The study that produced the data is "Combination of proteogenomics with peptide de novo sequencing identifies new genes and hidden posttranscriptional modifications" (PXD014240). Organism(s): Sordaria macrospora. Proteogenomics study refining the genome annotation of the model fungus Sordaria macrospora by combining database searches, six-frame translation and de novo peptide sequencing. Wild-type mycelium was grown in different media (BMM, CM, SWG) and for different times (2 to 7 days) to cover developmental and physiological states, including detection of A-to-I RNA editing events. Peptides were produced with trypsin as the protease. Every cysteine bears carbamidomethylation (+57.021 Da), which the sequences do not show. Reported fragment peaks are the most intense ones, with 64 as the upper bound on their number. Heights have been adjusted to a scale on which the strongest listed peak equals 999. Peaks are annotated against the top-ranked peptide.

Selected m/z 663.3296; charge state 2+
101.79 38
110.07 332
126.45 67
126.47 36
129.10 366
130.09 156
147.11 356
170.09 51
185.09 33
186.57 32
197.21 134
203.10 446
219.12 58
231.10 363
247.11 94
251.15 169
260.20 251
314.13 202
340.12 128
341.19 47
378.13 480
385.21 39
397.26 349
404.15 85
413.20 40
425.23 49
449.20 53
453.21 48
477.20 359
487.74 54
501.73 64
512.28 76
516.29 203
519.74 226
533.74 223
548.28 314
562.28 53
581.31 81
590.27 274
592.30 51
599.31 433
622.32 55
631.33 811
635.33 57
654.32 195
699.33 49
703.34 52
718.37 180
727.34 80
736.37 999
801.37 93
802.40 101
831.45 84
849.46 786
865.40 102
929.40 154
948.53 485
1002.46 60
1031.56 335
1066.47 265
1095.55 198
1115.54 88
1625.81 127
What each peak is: y1 +K (147.11), y2 +L (260.20), y3 +H (397.26), y4 +D (512.28), y5 +S (599.31), y6 +H (736.37), y7 +I (849.46), y7(2+) (425.23), y8 +V (948.53), y9 +M(+15.99) (1095.55), y9(2+) (548.28), b2 +TE (231.10), b3 +M(+15.99) (378.13), b4 +V (477.20), b6 +IH (727.34), b8 +SD (929.40), b9 +H (1066.47), b9(2+) (533.74), b10(2+) +L (590.27), y1-H2O (129.10), y1-NH3 (130.09), y5-H2O (581.31), y6-H2O (718.37), y7-H2O (831.45), y9-CH4SO (1031.56), y9-CH4SO(2+) (516.29), b3-CH4SO (314.13), b9-CH4SO (1002.46), b10-CH4SO (1115.54), a2 (203.10), precursor-CH4SO(2+) (631.33), precursor-H2O(2+) (654.32), internal M(+15.99)V-CO (219.12), internal M(+15.99)V (247.11), internal IH (251.15), internal HSD (340.12), H immonium (110.07)
Putative IDs:
1. TEM(+15.99)VIHSDHLK (confidence 0.99)
PTMs: oxidation on M3; Chemical formula: C56H92N16O19S; Share of listed intensity explained: 85%; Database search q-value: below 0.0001; Protein match: AAA+ ATPase domain-containing protein (SMACR_02851, A0A8S8ZX32); Location: 141-151; Precursor neutral mass: 1324.645 Da; Stretches of unproven order: T1-E2